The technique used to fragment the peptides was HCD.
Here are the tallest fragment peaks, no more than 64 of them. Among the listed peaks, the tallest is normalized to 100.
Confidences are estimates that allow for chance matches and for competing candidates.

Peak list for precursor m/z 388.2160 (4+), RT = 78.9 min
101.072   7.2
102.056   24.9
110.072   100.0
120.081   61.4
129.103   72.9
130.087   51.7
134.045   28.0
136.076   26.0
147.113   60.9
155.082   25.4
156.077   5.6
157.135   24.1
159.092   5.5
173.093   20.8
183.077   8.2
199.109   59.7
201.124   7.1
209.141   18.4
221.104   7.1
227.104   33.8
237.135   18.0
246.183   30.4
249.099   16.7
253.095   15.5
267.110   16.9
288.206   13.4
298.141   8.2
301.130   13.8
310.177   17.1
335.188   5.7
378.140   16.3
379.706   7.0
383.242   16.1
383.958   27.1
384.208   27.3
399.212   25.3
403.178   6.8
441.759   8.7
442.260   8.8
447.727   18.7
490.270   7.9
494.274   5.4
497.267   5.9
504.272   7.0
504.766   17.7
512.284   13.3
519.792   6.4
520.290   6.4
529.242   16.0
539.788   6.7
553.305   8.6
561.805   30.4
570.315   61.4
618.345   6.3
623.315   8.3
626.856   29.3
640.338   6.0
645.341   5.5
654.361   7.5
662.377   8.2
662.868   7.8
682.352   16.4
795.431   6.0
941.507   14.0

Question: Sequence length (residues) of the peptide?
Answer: It has 13 residues.

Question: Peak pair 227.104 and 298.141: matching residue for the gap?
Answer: Delta = 71.037; match: alanine (A) (residue mass 71.037).

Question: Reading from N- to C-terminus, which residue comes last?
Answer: Lysine, symbol K.

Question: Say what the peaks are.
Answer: imm Q at 101.07 | imm E at 102.06 | imm H at 110.07 | y1-H2O at 129.10 | y1-NH3 at 130.09 | y1 at 147.11 | a2 at 199.11 | int(HV-CO) at 209.14 | b2 at 227.10 | int(HV) at 237.14 | y2 at 246.18 | int(EH-H2O) at 249.10 | int(EH) at 267.11 | b3 at 298.14 | y3 at 383.24 | precursor-NH3++++ at 383.96 | precursor-NH3++++ iso1 at 384.21 | b7++ at 399.21 | y4-H2O at 494.27 | y4 at 512.28 | y9-NH3++ at 561.81 | y9++ at 570.32 | y10-NH3++ at 618.35 | y5-NH3 at 623.32 | y10++ at 626.86 | y5 at 640.34 | y11++ at 662.38

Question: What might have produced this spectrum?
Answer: PEALTRELQEHVK
Probability correct: 0.99

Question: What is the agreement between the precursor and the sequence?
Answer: Theoretical m/z = 388.2138, thus error = +5.7 ppm.

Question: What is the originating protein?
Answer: Acyl-coenzyme A synthetase ACSM5, mitochondrial (ACSM5, Q6NUN0), residues 529 to 541.

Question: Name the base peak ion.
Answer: It is imm H at m/z 110.072: the immonium ion of histidine.